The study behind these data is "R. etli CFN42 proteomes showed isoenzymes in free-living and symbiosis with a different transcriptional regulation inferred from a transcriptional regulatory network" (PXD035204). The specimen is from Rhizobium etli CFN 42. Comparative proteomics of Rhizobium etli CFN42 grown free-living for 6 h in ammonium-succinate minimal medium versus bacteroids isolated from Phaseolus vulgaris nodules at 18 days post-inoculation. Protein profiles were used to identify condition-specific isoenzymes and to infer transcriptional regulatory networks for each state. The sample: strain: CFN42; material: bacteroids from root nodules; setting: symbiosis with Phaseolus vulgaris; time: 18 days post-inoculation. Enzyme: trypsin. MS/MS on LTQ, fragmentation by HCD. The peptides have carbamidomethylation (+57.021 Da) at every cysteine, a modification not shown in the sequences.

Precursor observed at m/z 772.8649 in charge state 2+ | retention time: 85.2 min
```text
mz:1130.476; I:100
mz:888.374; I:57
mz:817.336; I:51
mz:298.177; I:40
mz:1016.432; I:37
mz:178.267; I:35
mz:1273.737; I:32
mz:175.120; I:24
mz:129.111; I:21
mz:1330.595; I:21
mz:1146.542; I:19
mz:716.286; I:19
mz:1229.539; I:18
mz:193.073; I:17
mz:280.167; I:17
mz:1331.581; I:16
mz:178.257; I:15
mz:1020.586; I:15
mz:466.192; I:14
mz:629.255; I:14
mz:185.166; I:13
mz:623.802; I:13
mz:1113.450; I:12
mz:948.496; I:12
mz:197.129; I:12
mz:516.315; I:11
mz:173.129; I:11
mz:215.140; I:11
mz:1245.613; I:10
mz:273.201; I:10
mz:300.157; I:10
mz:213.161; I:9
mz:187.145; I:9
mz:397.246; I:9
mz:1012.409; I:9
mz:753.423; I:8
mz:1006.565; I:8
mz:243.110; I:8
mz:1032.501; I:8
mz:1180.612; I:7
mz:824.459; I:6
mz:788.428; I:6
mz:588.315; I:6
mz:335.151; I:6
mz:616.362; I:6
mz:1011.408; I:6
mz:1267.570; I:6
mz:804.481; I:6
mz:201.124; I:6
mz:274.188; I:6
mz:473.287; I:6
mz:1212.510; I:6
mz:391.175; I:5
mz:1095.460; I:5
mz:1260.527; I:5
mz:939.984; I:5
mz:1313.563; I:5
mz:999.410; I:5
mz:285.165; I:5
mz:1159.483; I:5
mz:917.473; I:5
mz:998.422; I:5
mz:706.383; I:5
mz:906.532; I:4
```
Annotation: 173.129 internal TV-CO, 175.120 y1+, 187.145 a2+, 197.129 b2-H2O+, 201.124 internal TV, 215.140 b2+, 243.110 internal NQ, 298.177 b3-H2O+, 335.151 y2+, 397.246 b4-H2O+, 466.192 y3+, 629.255 y4+, 716.286 y5+, 817.336 y6+, 888.374 y7+, 998.422 y8-H2O+, 999.410 y8-NH3+, 1016.432 y8+, 1113.450 y9-NH3+, 1130.476 y9+, 1212.510 y10-NH3+, 1229.539 y10+, 1313.563 y11-NH3+, 1330.595 y11+
Assignment: ITTVNQATSYMCR
Est. probability: 0.85
Other contenders: LTTVNQATSYMCR (0.15)
Modified residues: only the fixed ones
Theoretical neutral mass: 1543.7123 Da
Precursor mass error: +1.9 ppm
Neutral mass: 1543.715 Da